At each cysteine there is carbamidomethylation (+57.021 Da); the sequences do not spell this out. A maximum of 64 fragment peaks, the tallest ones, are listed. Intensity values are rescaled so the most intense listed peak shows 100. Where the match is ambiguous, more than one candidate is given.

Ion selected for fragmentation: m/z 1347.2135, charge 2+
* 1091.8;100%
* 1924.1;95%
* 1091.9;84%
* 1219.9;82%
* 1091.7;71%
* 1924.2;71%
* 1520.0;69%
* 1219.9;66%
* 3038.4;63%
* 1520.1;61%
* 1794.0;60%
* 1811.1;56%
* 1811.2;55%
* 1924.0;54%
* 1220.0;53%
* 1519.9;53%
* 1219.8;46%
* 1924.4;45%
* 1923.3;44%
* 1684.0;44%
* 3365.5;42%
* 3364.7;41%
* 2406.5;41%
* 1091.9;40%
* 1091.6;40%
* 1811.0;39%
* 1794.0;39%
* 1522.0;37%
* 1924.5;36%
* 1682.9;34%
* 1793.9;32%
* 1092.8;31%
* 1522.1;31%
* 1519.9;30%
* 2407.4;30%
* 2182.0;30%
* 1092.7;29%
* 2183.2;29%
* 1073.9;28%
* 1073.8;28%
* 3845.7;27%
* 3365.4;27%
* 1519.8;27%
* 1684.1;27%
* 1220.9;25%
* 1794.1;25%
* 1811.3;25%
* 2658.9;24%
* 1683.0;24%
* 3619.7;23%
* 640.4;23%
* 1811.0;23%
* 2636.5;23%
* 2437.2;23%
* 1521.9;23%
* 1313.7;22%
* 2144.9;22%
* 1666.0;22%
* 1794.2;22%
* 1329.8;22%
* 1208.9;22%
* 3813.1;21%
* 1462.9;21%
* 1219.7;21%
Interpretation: NTAEQIIIQYGGSVKPSNIQEYLK
P(correct): 90%
Molecular formula: C120H193N31O39
Monoisotopic mass: 2692.4072 Da
Explained intensity: 23%
Cleavages seen: 7 of 23
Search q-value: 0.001
Order not shown by the fragments: N1-I7, G12-V14, P16-K24
Annotated peaks: 640.4 = b6-17, 1073.9 = y9-18, 1091.8 = y9, 1208.9 = b22-18^2, 1219.9 = y10, 1462.9 = y13, 1520.0 = y14, 1666.0 = y15-17, 1682.9 = y15, 1794.1 = y16-17, 1811.1 = y16, 1924.1 = y17

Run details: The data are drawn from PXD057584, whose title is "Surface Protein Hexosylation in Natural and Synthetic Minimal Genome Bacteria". The study's record names Mycoplasmoides genitalium G37 and Mycoplasma mycoides subsp. capri str. GM12. Sample conditions: strain: JCVI-Syn3A; material: membrane-enriched cell fraction; genotype: synthetic minimal genome; medium: SP4 medium with 3 mg/mL maltose; time: stationary phase; extract: trypsin/Lys-C digest, C18 cleanup. For digestion, trypsin was used. These spectra were measured on LTQ Orbitrap Velos Pro. Fragment masses are of low resolution, good to about 0.5 m/z.